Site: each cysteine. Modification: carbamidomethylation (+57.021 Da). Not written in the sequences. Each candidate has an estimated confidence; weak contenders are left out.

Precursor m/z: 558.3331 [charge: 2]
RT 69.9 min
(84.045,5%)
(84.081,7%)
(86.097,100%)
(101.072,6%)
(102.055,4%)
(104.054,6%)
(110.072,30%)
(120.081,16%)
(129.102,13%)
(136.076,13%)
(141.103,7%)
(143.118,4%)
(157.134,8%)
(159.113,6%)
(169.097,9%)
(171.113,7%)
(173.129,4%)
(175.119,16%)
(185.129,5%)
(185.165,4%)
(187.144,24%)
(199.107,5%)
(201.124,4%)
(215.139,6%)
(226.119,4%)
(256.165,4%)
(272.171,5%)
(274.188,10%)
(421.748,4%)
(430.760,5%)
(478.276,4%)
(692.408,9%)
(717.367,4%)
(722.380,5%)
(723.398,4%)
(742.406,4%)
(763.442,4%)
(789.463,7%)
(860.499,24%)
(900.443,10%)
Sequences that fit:
- AAIPATLGVFR, very high, 99%
Modifications: none | Elemental formula: C52H86N14O13 | Calculated mass: 1114.6499 Da | Precursor error: +1.6 ppm | Share of listed intensity explained: 61% | Species: Myxococcus xanthus
What each peak is: 86.10 Imm-L/I, 120.08 Imm-F, 141.10 internal PA-28, 143.12 internal LG-28, 157.13 internal AI-28, 169.10 internal PA, 171.11 internal LG, 175.12 y1, 185.13 internal AI, 187.14 internal TL-28, 215.14 internal TL, 256.17 b3, 421.75 y8-18^2, 478.28 y4, 692.41 y6, 763.44 y7, 860.50 y8

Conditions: Biological source: Myxococcus xanthus DK 1622. The sample: strain: DK1622 derivative. Digestion of the proteins employed trypsin. Recorded on Q Exactive.